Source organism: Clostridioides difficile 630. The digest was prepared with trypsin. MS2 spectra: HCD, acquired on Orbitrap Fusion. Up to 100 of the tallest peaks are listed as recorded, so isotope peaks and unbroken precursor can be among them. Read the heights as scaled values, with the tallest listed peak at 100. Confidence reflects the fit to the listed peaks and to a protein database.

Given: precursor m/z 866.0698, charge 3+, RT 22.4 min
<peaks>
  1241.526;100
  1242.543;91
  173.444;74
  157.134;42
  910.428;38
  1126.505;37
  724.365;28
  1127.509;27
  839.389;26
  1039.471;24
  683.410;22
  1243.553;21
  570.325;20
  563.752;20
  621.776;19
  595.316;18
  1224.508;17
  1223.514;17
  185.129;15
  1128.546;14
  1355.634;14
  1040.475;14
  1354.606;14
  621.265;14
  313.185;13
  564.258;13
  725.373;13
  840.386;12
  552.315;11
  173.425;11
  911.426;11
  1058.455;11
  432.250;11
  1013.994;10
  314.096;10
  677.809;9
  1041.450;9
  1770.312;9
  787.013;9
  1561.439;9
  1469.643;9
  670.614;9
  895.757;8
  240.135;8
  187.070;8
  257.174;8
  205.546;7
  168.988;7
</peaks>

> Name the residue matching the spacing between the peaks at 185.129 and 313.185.
Gap of 128.056 observed, consistent with residue mass 128.059 for glutamine (Q).

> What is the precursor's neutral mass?
2595.188 Da, where the mass equals 3 times (m/z − 1.00728).

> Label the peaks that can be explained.
157.134 is a2 | 185.129 is b2 | 187.070 is internal GE | 313.185 is b3 | 432.250 is y3 | 552.315 is b5-H2O | 563.752 is y9++ | 564.258 is y9++ isotope | 570.325 is b5 | 595.316 is y4 | 621.265 is y10++ | 677.809 is y11++ | 683.410 is b6 | 724.365 is y5 | 725.373 is y5 isotope | 839.389 is y6 | 840.386 is y6 isotope | 910.428 is y7 | 911.426 is y7 isotope | 1039.471 is y8 | 1040.475 is y8 isotope | 1126.505 is y9 | 1127.509 is y9 isotope | 1223.514 is y10-H2O | 1224.508 is y10-NH3 | 1241.526 is y10 | 1354.606 is y11 | 1469.643 is y12

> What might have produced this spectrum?
AIQKELGEEEDIN(deam)SEADEYREK [secure, 99%]

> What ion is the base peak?
m/z 1241.526 represents y10, namely the last 10 residues (NSEADEYREK), charge 1+.

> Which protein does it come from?
Lon protease (lon, Q180E4), residues 242 to 263.

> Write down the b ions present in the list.
b2, b3, b5 and b6.

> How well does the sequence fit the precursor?
Calculated m/z 866.0681 implies an error of +2.0 ppm.